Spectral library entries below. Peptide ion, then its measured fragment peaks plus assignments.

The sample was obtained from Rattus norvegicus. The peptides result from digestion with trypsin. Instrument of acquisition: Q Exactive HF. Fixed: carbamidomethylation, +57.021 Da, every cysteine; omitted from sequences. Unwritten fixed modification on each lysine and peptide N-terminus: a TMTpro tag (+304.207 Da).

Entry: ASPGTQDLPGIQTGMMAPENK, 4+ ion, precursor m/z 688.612
110.071 | 75
120.081 | 42
136.076 | 20
155.081 | 23
159.092 | 15
175.119 | 23
199.108 | 12
201.123 | 8
227.103 | 10
230.170 | 35
233.180 | 11
238.119 | 7
240.171 | 7
244.093 | 8
268.165 | 9 [internal-LPG]
305.214 | 37 [whole tag]
323.225 | 32
348.256 | 7 [a1+]
376.252 | 22 [b1+]
388.288 | 20
390.303 | 8
418.298 | 23
440.283 | 9
445.273 | 8 [b2-H2O+]
451.320 | 67 [y1+]
460.288 | 7
463.283 | 56 [b2+]
499.214 | 14 [internal-PGTQD]
508.341 | 8
521.290 | 7
531.383 | 8
548.374 | 19
564.404 | 16
565.364 | 29 [y2+]
617.358 | 21 [b4+]
647.368 | 15
685.334 | 7
691.395 | 16
694.406 | 17 [y3+]
700.393 | 7 [b5-H2O+]
718.403 | 15 [b5+]
746.436 | 18
791.457 | 71 [y4+]
846.465 | 10 [b6+]
862.497 | 10 [y5+]
877.479 | 9
943.479 | 19 [b7-H2O+]
959.553 | 11
961.491 | 53 [b7+]
986.540 | 7
1067.498 | 17
1074.576 | 20 [b8+]
1093.761 | 7
1203.693 | 6
1215.704 | 49
1220.111 | 19
1220.720 | 100
1875.990 | 31
1975.062 | 21
2088.145 | 8
2342.275 | 7
2421.198 | 10
2431.181 | 6
2595.338 | 14
Chance of being right: 0.99

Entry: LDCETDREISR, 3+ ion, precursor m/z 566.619
110.071 | 51
112.087 | 4 [R-NH3 immonium]
158.092 | 4 [y1-NH3+]
175.119 | 20 [y1+]
230.171 | 5
233.181 | 4
245.124 | 4 [y2-NH3+]
262.151 | 5 [y2+]
305.214 | 5 [whole tag]
323.225 | 23
375.235 | 9 [y3+]
418.298 | 9 [b1+]
504.277 | 10 [y4+]
531.382 | 5
533.325 | 19 [b2+]
538.273 | 5
602.347 | 4
644.466 | 7
660.378 | 25 [y5+]
667.316 | 5
693.356 | 6 [b3+]
757.550 | 6
758.378 | 9 [y6-NH3+]
804.374 | 10
822.398 | 5 [b4+]
859.426 | 12 [y7-NH3+]
876.452 | 10 [y7+]
941.433 | 5
988.469 | 5 [y8-NH3+]
1022.578 | 4
1038.473 | 4 [b6+]
1148.501 | 11 [y9-NH3+]
1165.525 | 52 [y9+]
1184.658 | 12
1188.671 | 14
1220.520 | 5
1235.637 | 6
1241.660 | 4
1263.527 | 17 [y10-NH3+]
1280.553 | 5 [y10+]
1285.702 | 15
1295.621 | 5 [a8+]
1323.616 | 7 [b8+]
1344.793 | 42
1379.762 | 3
1394.770 | 15
1398.784 | 25
1418.849 | 7
1422.765 | 4
1428.833 | 4
1445.841 | 5
1446.844 | 8
1468.681 | 3
1501.672 | 3
1506.688 | 4
1511.883 | 4
1519.684 | 20
1522.696 | 33
1536.706 | 73
1540.719 | 93
1555.907 | 26
1566.707 | 17
1679.833 | 5
1697.843 | 100 [precursor+]
Chance of being right: 0.99

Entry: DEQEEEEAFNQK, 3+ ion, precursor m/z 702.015
110.071 | 13
120.081 | 82 [F immonium]
159.092 | 5
175.119 | 8
191.118 | 12 [internal-AF-CO]
219.113 | 9 [internal-AF]
230.170 | 12
231.097 | 5 [internal-EE-CO]
233.180 | 9
241.082 | 26 [internal-EE-H2O]
259.092 | 36 [internal-EE]
262.118 | 5 [internal-FN]
305.214 | 19 [whole tag]
323.225 | 32
329.696 | 6
352.114 | 9
370.124 | 10 [internal-EEE-H2O]
388.136 | 7 [internal-EEE]
388.288 | 15
420.241 | 21 [b1+]
451.320 | 64 [y1+]
492.257 | 5
529.230 | 5
548.373 | 11
549.284 | 27 [b2+]
562.352 | 18 [y2-NH3+]
566.311 | 7
579.290 | 10
579.379 | 30 [y2+]
649.347 | 6 [a3+]
659.369 | 9
670.386 | 7
676.395 | 17 [y3-NH3+]
677.343 | 71 [b3+]
694.315 | 8
704.390 | 6
778.390 | 8 [a4+]
789.360 | 9 [b4-NH3+]
806.385 | 100 [b4+]
822.373 | 7
823.463 | 16 [y4-NH3+]
840.491 | 21 [y4+]
894.503 | 5 [y5-NH3+]
907.432 | 6 [a5+]
911.528 | 10 [y5+]
919.425 | 21
935.427 | 77 [b5+]
1016.479 | 25
1036.475 | 5 [a6+]
1046.459 | 6 [b6-H2O+]
1064.470 | 44 [b6+]
1182.564 | 6
1193.513 | 29 [b7+]
1241.704 | 6
1244.719 | 7
1264.550 | 21 [b8+]
1297.592 | 7
1384.836 | 35
1401.833 | 15
1410.675 | 7 [y9-NH3+]
1570.705 | 12
1944.036 | 9
1946.039 | 14
2643.495 | 13
Chance of being right: 0.99

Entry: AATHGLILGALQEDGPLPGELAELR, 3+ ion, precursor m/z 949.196
110.071 | 6 [H immonium]
155.081 | 2 [internal-GP]
175.119 | 6 [y1+]
183.149 | 2
242.150 | 4 [internal-LQ]
284.124 | 2 [internal-PGE]
284.197 | 1 [internal-GLI]
288.203 | 8 [y2+]
355.234 | 1 [internal-ILGA]
371.211 | 3
376.251 | 2 [b1+]
397.208 | 2 [internal-LPGE]
417.245 | 2 [y3+]
427.752 | 3
447.288 | 3 [b2+]
468.245 | 1 [internal-PGELA]
488.282 | 3 [y4+]
530.325 | 1 [b3-H2O+]
548.336 | 9 [b3+]
597.288 | 2 [internal-PGELAE]
601.366 | 7 [y5+]
657.400 | 6 [a4+]
667.384 | 3 [b4-H2O+]
685.395 | 21 [b4+]
714.421 | 2 [a5+]
724.405 | 1 [b5-H2O+]
730.410 | 2 [y6+]
742.416 | 91 [b5+]
787.430 | 4 [y7+]
827.505 | 30 [a6+]
855.500 | 100 [b6+]
867.458 | 4 [y8-NH3+]
884.482 | 53 [y8+]
940.589 | 22 [a7+]
968.584 | 61 [b7+]
997.567 | 2 [y9+]
1053.674 | 3 [a8+]
1081.668 | 23 [b8+]
1094.620 | 16 [y10+]
1110.695 | 2 [a9+]
1134.617 | 2 [y11-NH3+]
1138.689 | 48 [b9+]
1151.641 | 54 [y11+]
1181.731 | 7 [a10+]
1209.727 | 43 [b10+]
1266.668 | 17 [y12+]
1294.816 | 2 [a11+]
1322.811 | 12 [b11+]
1339.837 | 3
1377.699 | 3 [y13-H2O+]
1395.711 | 14 [y13+]
1450.870 | 7 [b12+]
1487.739 | 1
1505.758 | 3 [y14-H2O+]
1506.745 | 6 [y14-NH3+]
1523.769 | 10 [y14+]
1579.913 | 4 [b13+]
1636.853 | 6 [y15+]
1694.938 | 6 [b14+]
1707.889 | 2 [y16+]
1751.959 | 6 [b15+]
1764.912 | 7 [y17+]
1849.010 | 1 [b16+]
1877.995 | 3 [y18+]
Chance of being right: 0.99